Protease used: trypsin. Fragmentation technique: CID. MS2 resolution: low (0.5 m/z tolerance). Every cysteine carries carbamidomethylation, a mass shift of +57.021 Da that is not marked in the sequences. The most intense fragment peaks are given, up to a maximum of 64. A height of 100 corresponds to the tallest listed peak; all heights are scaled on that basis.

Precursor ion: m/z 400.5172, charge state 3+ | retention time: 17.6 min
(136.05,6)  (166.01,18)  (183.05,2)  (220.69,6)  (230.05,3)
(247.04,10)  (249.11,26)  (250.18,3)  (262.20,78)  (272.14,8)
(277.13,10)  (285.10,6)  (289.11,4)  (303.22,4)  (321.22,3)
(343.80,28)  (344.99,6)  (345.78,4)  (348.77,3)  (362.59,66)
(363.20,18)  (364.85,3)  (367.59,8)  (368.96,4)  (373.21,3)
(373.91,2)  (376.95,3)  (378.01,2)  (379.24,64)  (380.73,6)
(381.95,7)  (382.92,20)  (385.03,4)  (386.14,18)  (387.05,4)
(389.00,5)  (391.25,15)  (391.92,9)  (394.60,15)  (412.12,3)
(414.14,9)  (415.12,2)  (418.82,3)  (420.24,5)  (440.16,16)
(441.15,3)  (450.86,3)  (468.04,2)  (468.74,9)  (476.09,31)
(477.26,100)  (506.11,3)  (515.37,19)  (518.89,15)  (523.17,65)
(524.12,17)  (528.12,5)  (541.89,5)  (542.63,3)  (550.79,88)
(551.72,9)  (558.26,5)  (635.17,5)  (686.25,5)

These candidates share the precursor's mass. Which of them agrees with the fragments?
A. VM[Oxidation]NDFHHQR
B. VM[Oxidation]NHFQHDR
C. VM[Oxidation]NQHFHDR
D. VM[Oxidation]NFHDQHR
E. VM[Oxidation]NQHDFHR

Selected: A, VM[Oxidation]NDFHHQR. In terms of matched b and y ions, the counts are 11 for A, 6 for B, 5 for C, 7 for D and 5 for E.

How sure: high
Assigned peaks: 247.04 -> b2 | 289.11 -> y4++ | 362.59 -> y5++ | 394.60 -> prec-H2O+++ | 420.24 -> y6++ | 440.16 -> y3 | 441.15 -> y3 isotope | 476.09 -> b4 | 477.26 -> y7++ | 550.79 -> y8++